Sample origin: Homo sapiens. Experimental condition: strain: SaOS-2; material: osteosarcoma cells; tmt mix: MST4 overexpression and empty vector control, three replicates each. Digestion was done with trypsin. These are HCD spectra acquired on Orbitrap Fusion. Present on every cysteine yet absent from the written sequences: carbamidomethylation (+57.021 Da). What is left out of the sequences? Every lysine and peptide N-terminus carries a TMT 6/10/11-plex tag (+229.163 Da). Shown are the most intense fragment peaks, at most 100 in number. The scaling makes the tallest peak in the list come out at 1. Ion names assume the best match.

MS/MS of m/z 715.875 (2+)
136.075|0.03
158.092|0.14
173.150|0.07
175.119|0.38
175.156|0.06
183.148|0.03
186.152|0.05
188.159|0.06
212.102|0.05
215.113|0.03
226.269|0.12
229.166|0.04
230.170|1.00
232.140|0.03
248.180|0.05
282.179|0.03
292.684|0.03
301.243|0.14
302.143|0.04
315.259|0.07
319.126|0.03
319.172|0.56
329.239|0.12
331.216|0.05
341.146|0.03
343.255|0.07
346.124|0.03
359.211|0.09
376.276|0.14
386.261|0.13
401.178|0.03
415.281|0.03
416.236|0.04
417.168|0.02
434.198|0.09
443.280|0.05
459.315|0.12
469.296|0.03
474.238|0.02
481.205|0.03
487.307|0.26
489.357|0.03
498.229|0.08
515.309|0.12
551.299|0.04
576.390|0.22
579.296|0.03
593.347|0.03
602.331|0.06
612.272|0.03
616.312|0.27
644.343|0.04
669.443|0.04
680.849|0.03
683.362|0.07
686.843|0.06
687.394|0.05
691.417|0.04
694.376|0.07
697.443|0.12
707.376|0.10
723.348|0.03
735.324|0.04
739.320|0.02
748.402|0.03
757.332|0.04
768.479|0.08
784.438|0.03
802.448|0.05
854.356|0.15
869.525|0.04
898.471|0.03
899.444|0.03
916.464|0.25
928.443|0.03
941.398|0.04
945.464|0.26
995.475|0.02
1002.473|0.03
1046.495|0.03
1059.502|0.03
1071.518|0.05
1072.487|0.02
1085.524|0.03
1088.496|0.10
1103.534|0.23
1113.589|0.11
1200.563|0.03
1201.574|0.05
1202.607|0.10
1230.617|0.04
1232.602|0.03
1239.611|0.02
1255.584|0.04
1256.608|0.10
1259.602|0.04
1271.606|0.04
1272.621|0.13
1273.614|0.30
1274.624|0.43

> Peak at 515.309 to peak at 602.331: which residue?
The peaks are 87.022 apart, matching serine (S) with residue mass 87.032.

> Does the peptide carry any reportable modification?
No, there is none to report.

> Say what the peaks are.
y1-NH3: 158.092
y1: 175.119
whole tag: 230.170
a1: 315.259
int. PNE: 341.146
b1: 343.255
y3-NH3: 401.178
a3: 487.307
y4-NH3: 498.229
b3: 515.309
b4: 602.331
y5-NH3: 612.272
prec-NH3^2: 707.376
b6-H2O: 784.438
b6: 802.448
b7-H2O: 898.471
y8: 916.464
y10: 1088.496
b10-NH3: 1239.611
b10: 1256.608

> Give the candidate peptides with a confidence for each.
LGDSLSNPNER
Estimated probability: 0.95
Other possibilities: nothing close

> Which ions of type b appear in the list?
b1, b3, b4, b6 and b10.

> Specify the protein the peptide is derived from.
Retroelement silencing factor 1 (RESF1, Q9HCM1), residues 1407 to 1417.